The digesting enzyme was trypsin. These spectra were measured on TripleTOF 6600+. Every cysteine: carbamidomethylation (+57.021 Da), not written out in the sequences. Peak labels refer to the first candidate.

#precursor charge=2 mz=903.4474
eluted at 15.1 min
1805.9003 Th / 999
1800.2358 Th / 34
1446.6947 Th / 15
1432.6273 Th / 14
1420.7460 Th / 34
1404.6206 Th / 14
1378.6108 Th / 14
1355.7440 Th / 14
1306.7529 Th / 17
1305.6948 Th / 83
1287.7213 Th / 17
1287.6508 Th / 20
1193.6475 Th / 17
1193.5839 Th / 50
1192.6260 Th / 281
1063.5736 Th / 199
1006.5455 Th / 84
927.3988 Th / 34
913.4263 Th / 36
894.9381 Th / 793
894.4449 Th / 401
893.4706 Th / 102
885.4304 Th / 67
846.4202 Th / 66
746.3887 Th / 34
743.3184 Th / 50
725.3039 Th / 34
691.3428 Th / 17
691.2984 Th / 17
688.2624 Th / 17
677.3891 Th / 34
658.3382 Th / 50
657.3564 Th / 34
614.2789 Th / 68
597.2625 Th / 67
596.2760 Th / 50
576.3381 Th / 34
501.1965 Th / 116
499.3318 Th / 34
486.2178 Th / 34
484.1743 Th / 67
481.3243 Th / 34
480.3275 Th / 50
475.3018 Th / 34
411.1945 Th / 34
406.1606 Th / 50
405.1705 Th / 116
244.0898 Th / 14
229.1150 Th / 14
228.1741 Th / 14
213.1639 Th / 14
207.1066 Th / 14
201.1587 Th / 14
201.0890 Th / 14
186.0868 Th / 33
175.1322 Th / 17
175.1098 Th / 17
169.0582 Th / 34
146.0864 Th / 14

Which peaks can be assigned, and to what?
mz,ion
475.3018,y4+
576.3381,y5+ +T
677.3891,y6+ +T
893.4706,y8+ +TD
1006.5455,y9+ +L
1063.5736,y10+ +G
1192.6260,y11+ +E
1305.6948,y12+ +I
1420.7460,y13+ +D
746.3887,y14++ +A
186.0868,b2+ +QG
501.1965,b5+ +EAD
614.2789,b6+ +I
743.3184,b7+ +E
913.4263,b9+ +GL
1432.6273,b14+
169.0582,b2-NH3+
484.1743,b5-NH3+
596.2760,b6-H2O+
597.2625,b6-NH3+
725.3039,b7-H2O+
885.4304,a9+
894.4449,p-H2O++
894.9381,p-NH3++
201.0890,int. EA

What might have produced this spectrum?
QGEADIEGLTDTTTAKR (prob. 99%)